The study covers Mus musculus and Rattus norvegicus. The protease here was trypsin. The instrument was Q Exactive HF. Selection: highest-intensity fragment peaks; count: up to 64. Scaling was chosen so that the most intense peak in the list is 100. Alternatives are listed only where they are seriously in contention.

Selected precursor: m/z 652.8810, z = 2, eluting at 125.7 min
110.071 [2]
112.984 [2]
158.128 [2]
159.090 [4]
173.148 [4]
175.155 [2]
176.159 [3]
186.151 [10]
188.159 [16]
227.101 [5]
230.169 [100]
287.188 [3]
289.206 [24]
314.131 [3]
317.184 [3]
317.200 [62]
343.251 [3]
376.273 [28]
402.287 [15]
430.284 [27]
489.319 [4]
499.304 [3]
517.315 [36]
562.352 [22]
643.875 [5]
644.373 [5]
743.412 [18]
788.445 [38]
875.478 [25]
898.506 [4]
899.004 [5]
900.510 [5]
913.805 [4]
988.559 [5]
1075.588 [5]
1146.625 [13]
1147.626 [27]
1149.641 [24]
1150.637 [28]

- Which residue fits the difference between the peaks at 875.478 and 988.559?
  Gap: 113.081 | Match: leucine or isoleucine (L/I) | Residue mass: 113.084

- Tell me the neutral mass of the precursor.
  The neutral mass is 1303.747 Da, from (m/z − 1.00728) × 2.

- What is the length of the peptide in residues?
  A total of 7 residues.

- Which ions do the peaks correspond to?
  230.169 [tag ion] | 317.200 [b1] | 788.445 [y4] | 517.315 [b3] | 376.273 [y1] | 430.284 [b2] | 875.478 [y5] | 289.206 [a1] | 562.352 [y2] | 743.412 [b5] | 402.287 [a2] | 988.559 [y6] | 227.101 [PE internal] | 644.373 [p-NH3^2+] | 643.875 [p-H2O^2+] | 159.090 [W immonium] | 489.319 [a3] | 499.304 [b3-H2O] | 314.131 [SPE internal]

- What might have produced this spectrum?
  - [TMT6plex]-SISPEWK[TMT6plex] | very high

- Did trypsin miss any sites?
  No missed cleavages.

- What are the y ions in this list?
  y1, y2, y4, y5 and y6.